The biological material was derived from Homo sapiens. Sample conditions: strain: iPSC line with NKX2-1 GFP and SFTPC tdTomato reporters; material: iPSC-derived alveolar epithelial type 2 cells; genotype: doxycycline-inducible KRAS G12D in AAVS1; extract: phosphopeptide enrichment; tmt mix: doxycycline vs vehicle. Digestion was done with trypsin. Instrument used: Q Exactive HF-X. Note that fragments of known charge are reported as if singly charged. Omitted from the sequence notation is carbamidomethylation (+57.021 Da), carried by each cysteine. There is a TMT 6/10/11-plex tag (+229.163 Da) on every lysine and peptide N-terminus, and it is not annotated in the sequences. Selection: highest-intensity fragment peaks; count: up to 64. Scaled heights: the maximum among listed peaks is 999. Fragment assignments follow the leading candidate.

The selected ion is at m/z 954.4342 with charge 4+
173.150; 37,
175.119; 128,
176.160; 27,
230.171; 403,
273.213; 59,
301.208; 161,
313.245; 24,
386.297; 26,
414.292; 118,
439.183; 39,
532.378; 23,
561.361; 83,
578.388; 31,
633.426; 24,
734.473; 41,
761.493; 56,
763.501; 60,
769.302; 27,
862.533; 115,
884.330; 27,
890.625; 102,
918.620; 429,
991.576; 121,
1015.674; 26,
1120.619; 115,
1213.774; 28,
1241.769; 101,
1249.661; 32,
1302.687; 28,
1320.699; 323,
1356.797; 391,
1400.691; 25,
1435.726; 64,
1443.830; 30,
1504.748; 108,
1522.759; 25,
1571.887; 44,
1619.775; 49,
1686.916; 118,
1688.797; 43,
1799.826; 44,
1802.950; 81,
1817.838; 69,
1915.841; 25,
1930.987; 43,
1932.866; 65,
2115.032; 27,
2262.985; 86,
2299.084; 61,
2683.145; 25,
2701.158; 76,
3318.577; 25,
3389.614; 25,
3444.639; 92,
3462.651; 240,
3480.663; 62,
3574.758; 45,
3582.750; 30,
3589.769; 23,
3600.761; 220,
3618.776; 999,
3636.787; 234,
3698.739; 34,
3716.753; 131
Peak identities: y1 +R 175.119, y2 +K 532.378, y3 +T 633.426, y4 +T 734.473, y5 +Q 862.533, y6 +E 991.576, y7 +E 1120.619, y8 +E 1249.661, y9 +A 1320.699, y10 +D 1435.726, b1 +A 301.208, b2 +L 414.292, b3 +F 561.361, b4 +K 918.620, b5 +P 1015.674, b7 +PE 1241.769, b8 +D 1356.797, b9 +S 1443.830, b10 +Q 1571.887, b11 +D 1686.916, b13 +DE 1930.987, y9-H2O 1302.687, y11-H3PO4 1504.748, y12-H3PO4 1619.775, b15-H3PO4 2115.032, a1 273.213, a2 386.297, a4 890.625, a7 1213.774, int PPED 439.183, whole tag 230.171
Matches: {"ALFKPPEDSQDDES(ph)DS(ph)DAEEEQTTKR": 0.99}
Formula: C145[13C]12H249N36[15N]3O66P2 | Theoretical neutral mass: 3813.7116 Da | Share of listed intensity explained: 53% | Source protein: THO complex subunit 5 (THOC5, Q13769) | Organism: Homo sapiens | Order taken from the database: P6-E7, D12-E13, S14-S16